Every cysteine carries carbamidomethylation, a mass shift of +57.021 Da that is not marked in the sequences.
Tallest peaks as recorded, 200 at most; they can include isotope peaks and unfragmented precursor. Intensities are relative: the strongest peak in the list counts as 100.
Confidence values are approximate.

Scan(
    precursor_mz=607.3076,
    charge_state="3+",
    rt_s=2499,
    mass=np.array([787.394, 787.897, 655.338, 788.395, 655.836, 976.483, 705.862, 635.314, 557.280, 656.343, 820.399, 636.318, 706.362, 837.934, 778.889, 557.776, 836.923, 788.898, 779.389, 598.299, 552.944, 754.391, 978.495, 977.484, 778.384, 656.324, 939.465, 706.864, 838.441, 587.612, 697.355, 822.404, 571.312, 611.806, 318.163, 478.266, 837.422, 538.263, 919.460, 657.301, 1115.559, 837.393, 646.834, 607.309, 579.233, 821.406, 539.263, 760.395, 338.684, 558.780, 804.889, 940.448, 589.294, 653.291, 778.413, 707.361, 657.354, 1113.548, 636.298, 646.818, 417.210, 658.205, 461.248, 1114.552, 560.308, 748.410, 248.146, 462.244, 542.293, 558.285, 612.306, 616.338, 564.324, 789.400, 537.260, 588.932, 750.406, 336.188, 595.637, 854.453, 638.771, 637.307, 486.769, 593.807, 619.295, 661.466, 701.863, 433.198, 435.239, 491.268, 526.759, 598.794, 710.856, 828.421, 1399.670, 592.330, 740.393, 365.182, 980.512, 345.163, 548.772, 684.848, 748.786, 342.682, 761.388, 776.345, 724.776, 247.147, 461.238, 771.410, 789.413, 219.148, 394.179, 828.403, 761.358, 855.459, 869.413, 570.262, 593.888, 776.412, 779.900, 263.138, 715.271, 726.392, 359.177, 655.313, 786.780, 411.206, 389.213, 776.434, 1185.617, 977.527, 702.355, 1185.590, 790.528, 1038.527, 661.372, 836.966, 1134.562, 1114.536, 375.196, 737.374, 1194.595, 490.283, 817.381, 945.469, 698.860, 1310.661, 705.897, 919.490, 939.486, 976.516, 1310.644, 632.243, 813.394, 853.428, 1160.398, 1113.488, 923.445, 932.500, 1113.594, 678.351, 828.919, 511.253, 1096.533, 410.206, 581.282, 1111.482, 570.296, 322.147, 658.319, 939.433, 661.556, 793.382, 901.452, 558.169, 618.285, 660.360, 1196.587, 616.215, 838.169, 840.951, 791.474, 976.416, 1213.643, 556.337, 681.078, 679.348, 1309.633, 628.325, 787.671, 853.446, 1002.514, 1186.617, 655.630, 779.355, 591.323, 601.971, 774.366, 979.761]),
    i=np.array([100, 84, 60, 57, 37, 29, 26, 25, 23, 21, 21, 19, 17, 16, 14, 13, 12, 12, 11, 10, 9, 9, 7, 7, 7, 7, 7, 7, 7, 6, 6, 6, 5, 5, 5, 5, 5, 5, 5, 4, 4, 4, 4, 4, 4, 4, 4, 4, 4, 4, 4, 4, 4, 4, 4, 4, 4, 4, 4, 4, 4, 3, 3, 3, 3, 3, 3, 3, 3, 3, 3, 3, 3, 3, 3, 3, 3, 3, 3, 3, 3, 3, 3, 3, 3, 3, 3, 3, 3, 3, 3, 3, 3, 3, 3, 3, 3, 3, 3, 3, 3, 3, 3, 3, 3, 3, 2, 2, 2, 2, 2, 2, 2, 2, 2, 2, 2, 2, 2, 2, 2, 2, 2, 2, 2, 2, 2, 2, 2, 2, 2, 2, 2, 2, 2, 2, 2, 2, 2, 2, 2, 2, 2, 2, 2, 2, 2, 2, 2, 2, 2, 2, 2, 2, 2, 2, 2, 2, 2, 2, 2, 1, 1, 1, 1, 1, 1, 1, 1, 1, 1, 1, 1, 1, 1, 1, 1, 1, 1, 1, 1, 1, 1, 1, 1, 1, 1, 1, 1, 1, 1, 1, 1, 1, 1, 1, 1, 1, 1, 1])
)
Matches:
#1 FVYTPVHGVGQPYAER - very high, 99%
Molecular formula: C85H122N22O23
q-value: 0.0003
Neutral mass: 1818.901 Da
Assigned peaks: a2+ 219.148 | b2+ 247.147 | internal-VY 263.138 | y5++ 318.163 | y3+ 375.196 | b3+ 410.206 | internal-TPVH 435.239 | internal-VYTP 461.238 | b4+ 511.253 | y4+ 538.263 | y10-NH3++ 548.772 | y10++ 557.280 | y15+++ 558.285 | y11-NH3++ 598.299 | precursor+++ 607.309 | y5-NH3+ 618.285 | y5+ 635.314 | y5+ isotope 636.318 | y12-NH3++ 646.818 | y12++ 655.338 | y12++ isotope 655.836 | y12++ 2nd isotope 656.343 | y13-NH3++ 697.355 | y13++ 705.862 | y13++ isotope 706.362 | y13++ 2nd isotope 706.864 | y13++ 3rd isotope 707.361 | y14-H2O++ 778.384 | y14-NH3++ 778.889 | y14-NH3++ isotope 779.389 | y14++ 787.394 | y14++ isotope 787.897 | y14++ 2nd isotope 788.395 | y14++ 3rd isotope 788.898 | y7+ 820.399 | y7+ isotope 821.406 | y15-NH3++ 828.421 | y15-NH3++ isotope 828.919 | y15++ 836.923 | y15++ isotope 837.422 | b8+ 901.452 | y8+ 919.460 | y9+ 976.483 | y9+ isotope 977.484 | y9+ 2nd isotope 978.495 | y10-NH3+ 1096.533 | y10+ 1113.548 | y10+ isotope 1114.552 | y10+ 2nd isotope 1115.559 | b11+ 1185.617 | b11+ isotope 1186.617 | y11-H2O+ 1194.595

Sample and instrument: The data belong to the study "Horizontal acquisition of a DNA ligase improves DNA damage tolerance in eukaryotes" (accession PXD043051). Origin (species): Adineta vaga. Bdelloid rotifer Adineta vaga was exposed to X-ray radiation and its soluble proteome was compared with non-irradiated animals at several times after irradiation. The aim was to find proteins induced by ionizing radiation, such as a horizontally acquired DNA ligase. Sample details: material: whole animal soluble protein extract. Protein cleavage by trypsin. Acquisition was done on timsTOF Pro.